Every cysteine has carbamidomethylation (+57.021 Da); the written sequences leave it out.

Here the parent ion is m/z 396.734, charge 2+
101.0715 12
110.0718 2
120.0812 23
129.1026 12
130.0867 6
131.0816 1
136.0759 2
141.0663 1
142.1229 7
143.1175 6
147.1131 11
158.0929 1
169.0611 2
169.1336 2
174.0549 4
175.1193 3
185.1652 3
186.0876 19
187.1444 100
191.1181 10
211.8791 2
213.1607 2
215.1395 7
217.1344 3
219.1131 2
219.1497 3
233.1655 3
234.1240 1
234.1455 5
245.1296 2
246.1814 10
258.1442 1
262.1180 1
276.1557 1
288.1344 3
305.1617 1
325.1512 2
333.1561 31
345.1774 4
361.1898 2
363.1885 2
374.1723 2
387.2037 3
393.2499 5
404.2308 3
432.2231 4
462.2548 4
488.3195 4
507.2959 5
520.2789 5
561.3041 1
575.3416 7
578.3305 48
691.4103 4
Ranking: {"TIANFVK": 0.99}
Modifications: none | Calculated monoisotopic mass: 791.4541 Da | Matched intensity: 71% | Bond coverage: 6 of 6 | Protein match: Phosphoglycerate kinase (pgk, Q181T8) | Protein positions: 305-311 | Species: Clostridioides difficile
Identified fragments: 120.0812 (imm F), 129.1026 (y1-H2O), 130.0867 (y1-NH3), 147.1131 (y1), 158.0929 (internal AN-CO), 186.0876 (internal AN), 187.1444 (a2), 215.1395 (b2), 234.1240 (internal NF-CO), 246.1814 (y2), 262.1180 (internal NF), 333.1561 (internal ANF), 361.1898 (internal NFV), 393.2499 (y3), 432.2231 (internal ANFV), 507.2959 (y4), 561.3041 (y5-NH3), 578.3305 (y5), 691.4103 (y6)

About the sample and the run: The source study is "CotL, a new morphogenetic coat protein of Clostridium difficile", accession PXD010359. The sample is from Clostridioides difficile 630. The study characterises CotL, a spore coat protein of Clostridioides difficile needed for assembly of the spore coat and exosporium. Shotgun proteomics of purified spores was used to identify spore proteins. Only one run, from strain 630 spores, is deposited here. Conditions of this sample: strain: 630; material: spores; extract: total spore proteins, urea 8 M. The peptides result from digestion with trypsin. Run on Q Exactive HF, fragmented with HCD.